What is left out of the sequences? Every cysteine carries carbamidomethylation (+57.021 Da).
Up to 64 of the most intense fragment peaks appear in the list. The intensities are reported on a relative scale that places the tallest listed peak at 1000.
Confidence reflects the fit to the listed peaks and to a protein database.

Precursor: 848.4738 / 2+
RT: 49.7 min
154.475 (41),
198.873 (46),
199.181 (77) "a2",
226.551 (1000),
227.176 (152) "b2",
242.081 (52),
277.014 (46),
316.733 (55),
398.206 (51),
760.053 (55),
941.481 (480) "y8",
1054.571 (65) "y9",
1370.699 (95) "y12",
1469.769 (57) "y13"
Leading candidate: LIVTNTLPQQENVAR - 0.90
Modified residues: none | Theoretical neutral mass: 1694.9315 Da | Explained intensity: 41% | Bonds covered: 4 of 14 | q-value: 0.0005 | Source protein: ribose-phosphate diphosphokinase (FOMPIDRAFT_1157498, S8EJD5) | Location: 272-286 | Observed mass: 1694.933 Da | Stretches of unproven order: T4-T6, P8-R15

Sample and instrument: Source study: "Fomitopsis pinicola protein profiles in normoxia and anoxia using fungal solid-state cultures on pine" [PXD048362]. Derived from Fomitopsis pinicola. Proteins run briefly into SDS-PAGE, excised as a single band, trypsin digested; peptides analysed by LC-MS/MS on an Orbitrap (Q-Exactive HF / Exploris 480). Proteolysis was carried out with trypsin. Acquisition instrument: Orbitrap Exploris 480.